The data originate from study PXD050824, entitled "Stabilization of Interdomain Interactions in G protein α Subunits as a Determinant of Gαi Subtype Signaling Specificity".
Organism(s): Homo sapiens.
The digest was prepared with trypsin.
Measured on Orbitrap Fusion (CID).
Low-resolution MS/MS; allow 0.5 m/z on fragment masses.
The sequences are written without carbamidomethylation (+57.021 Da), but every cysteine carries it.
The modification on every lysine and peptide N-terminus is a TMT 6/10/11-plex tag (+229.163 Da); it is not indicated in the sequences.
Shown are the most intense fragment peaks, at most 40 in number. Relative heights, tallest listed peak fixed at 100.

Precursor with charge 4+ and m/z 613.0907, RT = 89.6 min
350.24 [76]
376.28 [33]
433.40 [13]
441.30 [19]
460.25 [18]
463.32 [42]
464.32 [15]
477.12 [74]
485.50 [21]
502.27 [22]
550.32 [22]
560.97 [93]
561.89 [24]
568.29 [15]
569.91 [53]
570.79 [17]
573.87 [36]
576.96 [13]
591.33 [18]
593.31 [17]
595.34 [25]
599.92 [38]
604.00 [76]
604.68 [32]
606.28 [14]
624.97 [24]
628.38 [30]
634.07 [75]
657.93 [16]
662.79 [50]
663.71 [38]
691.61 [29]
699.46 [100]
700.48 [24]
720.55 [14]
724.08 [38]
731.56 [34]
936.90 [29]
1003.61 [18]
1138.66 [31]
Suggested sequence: VEDAADSATKPENLSSK
Confidence: 90%
PTMs: only the fixed ones
Chemical formula: C96[13C]12H180N23[15N]3O37
Calculated mass: 2448.3316 Da
Error: +0.8 ppm
Share of listed intensity explained: 16%
Cleavages seen: 5 of 16
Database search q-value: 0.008
Source protein: Proliferation marker protein Ki-67 (MKI67, P46013)
Stretches of unproven order: V1-A8, T9-K10, P11-L14
Identified fragments: 376.28 [y1]; 463.32 [y2]; 550.32 [y3]; 1003.61 [y7]; 502.27 [y7²⁺]; 731.56 [y9²⁺]; 724.08 [b10²⁺]; 464.32 [y2 13C]